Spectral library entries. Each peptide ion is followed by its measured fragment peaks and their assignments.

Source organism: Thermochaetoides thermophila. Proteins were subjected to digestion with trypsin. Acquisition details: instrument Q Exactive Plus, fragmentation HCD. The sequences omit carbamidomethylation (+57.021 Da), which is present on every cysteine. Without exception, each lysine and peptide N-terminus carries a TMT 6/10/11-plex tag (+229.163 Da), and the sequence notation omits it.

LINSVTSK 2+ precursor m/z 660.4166
110.071 102
173.149 86
173.468 160
230.170 999 cleaved tag
248.180 213
315.258 270 a1
343.253 729 b1
376.274 378 y1
456.337 402 b2
463.307 162 y2
505.318 251
527.374 97
564.354 327 y3
570.380 156 b3
593.312 83
604.386 211
630.871 157
641.417 145
651.409 226 precursor-H2O^2
651.906 361 precursor-NH3^2
657.412 173 b4
663.422 149 y4
712.453 118
750.456 201 y5
756.479 199 b5
778.859 89
807.370 103
841.495 191
857.527 112 b6
864.499 441 y6
871.890 169
907.915 98
977.582 475 y7
1090.668 165
1145.673 186
1146.673 410
1161.724 111
1162.707 478
1164.716 494
1165.714 596
Certainty: very strong

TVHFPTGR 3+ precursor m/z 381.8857
110.071 801 H immonium
120.080 628 F immonium
158.092 63 y1-NH3
171.112 53 internal PT-CO
172.108 25
173.469 26
175.119 123 y1
199.107 55 internal PT
215.113 40 y2-NH3
215.624 97 y4^2
230.170 119 cleaved tag
232.140 49 y2
270.159 30
270.178 64
273.155 36
284.175 91 b3^2
287.191 41
303.222 60 a1
313.206 28
316.160 68 y3-NH3
331.217 439 b1
333.187 180 y3
368.203 49
370.208 31
376.275 83
386.215 40
386.259 51
394.219 28
402.290 226 a2
412.229 59 y4-H2O
412.275 87 b2-H2O
413.212 90 y4-NH3
429.279 37
430.240 796 y4
430.285 999 b2
447.312 38
489.359 47
539.349 174 a3
567.344 300 b3
577.308 148 y5
Certainty: very strong

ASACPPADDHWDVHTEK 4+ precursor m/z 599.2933
110.071 253 H immonium
116.016 119
133.043 269 C(cam) immonium
173.468 71
230.170 102 cleaved tag
237.134 85 internal VH
310.156 70
372.215 117 y4^2
376.275 161 y1
388.238 152 b2
412.744 84 y5-H2O^2
421.750 107 y5^2
431.281 90 a3
459.275 565 b3
476.302 194
496.203 64 internal PPADD
505.317 205 y2
528.296 242
572.300 81 y7^2
591.311 313 a4
592.622 150 y13^3
606.365 533 y3
619.306 999 b4
640.832 169 y8^2
698.344 93 y9^2
743.423 284 y4
755.858 118 y10^2
776.837 286 b12^2
791.379 152 y11^2
826.372 65 b13^2
830.898 128 y12-H2O^2
837.315 102
839.903 483 y12^2
842.492 132 y5
888.430 193 y13^2
934.367 93
936.382 82
957.519 193 y6
1114.501 65 b9
1143.598 105 y7
Certainty: very strong

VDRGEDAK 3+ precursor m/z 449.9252
110.071 139
143.081 95
171.076 237
173.466 149
175.119 106
185.070 88
230.170 507 cleaved tag
248.180 262
272.171 147
300.686 109 b3^2
304.143 144
329.238 84 b1
376.275 426 y1
393.718 81 b5^2
402.723 92
415.238 121
443.247 95
444.264 217 b2
447.312 703 y2
452.755 201 y6^2
456.292 125
480.318 93
495.755 258
498.802 109
543.324 186
559.802 127
562.339 271 y3
583.339 94 b3-NH3
586.809 114
587.309 160
595.321 385
595.820 999
640.359 232 b4-NH3
657.367 210
728.404 104
744.332 87
748.402 148 y5
769.403 104 b5-NH3
884.430 105 b6-NH3
1033.500 152
Certainty: very strong